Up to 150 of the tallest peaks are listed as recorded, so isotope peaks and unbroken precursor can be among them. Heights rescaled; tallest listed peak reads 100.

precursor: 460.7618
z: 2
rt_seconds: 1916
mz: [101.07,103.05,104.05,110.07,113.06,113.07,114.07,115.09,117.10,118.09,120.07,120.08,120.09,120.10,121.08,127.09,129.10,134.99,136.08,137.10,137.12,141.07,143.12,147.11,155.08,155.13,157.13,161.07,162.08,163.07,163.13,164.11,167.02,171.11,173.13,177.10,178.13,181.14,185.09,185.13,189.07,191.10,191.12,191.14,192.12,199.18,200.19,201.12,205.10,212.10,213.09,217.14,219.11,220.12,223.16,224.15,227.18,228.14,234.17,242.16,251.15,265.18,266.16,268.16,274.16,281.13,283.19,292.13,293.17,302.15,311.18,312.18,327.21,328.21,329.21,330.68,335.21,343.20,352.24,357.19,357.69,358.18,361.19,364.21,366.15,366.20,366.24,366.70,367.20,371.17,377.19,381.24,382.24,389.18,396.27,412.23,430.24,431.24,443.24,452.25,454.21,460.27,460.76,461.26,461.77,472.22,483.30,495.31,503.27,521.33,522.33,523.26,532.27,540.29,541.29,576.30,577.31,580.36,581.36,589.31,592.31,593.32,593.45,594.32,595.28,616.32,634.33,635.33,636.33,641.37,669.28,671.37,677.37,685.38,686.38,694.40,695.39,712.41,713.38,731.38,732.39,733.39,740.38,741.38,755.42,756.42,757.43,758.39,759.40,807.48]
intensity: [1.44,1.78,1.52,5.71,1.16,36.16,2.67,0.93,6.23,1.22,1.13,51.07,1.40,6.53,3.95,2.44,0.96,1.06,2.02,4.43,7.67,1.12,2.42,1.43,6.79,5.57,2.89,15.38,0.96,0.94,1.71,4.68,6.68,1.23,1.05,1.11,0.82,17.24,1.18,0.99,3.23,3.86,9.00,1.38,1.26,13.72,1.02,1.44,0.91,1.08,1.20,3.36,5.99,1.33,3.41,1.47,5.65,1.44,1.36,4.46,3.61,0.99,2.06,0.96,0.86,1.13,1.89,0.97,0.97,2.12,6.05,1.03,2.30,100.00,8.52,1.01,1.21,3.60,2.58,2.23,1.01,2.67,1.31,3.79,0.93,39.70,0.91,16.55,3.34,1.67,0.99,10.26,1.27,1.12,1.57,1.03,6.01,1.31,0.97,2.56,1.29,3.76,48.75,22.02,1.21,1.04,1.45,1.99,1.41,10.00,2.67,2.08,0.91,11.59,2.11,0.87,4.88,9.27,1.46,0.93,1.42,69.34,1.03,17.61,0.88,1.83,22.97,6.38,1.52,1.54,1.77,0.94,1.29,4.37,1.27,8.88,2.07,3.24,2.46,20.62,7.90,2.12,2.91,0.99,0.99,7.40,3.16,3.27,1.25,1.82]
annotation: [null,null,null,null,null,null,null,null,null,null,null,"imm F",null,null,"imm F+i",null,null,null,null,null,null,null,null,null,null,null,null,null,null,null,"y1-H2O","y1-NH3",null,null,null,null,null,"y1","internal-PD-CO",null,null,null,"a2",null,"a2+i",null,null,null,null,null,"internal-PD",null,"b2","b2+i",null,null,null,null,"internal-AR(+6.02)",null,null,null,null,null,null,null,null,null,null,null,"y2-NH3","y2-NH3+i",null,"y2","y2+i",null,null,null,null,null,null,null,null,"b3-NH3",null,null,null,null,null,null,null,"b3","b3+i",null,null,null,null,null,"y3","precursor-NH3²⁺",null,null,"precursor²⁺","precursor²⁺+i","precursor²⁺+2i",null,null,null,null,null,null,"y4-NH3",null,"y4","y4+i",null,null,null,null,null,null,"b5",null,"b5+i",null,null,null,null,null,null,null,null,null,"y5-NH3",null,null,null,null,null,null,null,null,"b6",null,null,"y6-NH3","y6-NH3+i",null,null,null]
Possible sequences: {"FAR(+6.02)PDFR(+6.02)": "very likely, 95%"}
Monoisotopic mass: 919.5067 Da; Mass error: +2.6 ppm; Bonds covered: 5 of 6; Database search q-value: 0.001; Protein: PRA1 family protein 3 (ARL6IP5, O75915); Taxon: Homo sapiens; Precursor neutral mass: 919.509 Da; Order not shown by the fragments: F1-A2

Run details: The biological material was derived from Homo sapiens. Recorded for this sample: strain: SNU-16; material: cells; health: stomach cancer; fraction: fraction 6. The protease used was trypsin. The fragmentation method was HCD, and the measurements were made on Q Exactive.